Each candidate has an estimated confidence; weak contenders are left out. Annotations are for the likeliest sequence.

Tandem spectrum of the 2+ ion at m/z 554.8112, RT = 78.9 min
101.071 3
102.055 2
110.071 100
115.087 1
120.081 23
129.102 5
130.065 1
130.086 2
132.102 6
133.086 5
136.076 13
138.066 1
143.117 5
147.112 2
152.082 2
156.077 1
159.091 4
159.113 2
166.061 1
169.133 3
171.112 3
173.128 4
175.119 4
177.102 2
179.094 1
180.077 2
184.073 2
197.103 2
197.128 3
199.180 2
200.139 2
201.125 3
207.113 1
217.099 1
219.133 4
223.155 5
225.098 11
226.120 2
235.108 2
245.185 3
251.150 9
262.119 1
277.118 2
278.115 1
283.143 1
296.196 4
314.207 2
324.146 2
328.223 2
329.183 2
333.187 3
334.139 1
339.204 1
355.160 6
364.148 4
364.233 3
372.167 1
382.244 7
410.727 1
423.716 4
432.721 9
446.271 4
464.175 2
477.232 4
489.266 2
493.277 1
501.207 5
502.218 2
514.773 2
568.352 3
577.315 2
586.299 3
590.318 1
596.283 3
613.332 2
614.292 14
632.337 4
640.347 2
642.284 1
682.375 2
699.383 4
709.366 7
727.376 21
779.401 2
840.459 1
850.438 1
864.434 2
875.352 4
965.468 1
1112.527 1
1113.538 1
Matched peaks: y1 (132.10), y2 (245.19), y3 (382.24), b2 (225.10), b3 (372.17), b4 (501.21), b5 (614.29), b6 (727.38), b7 (864.43), b7^2 (432.72), b8^2 (489.27), y3-18 (364.23), b5-18 (596.28), b6-18 (709.37), b7-18^2 (423.72), a2 (197.10), a5 (586.30), a6 (699.38), internal SF-28 (207.11), internal SF-18 (217.10), internal IH-28 (223.16), internal SF (235.11), internal IH (251.15), internal FE (277.12), internal SFE (364.15), internal SFEI (477.23), internal EIIH (493.28), immonium E (102.06), immonium H (110.07), immonium F (120.08)
Possible sequences:
1. HSFEIIHLL | near certain
Precursor error: +0.2 ppm; Bonds covered: 7 of 8; Protein match: Small ribosomal subunit protein uS7A (RpS5a, Q24186); Location: 119-127; Organism: Drosophila melanogaster

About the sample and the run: Taxonomy: Drosophila melanogaster. Protein digestion was performed with trypsin. Instrument = Q Exactive; fragmentation = HCD.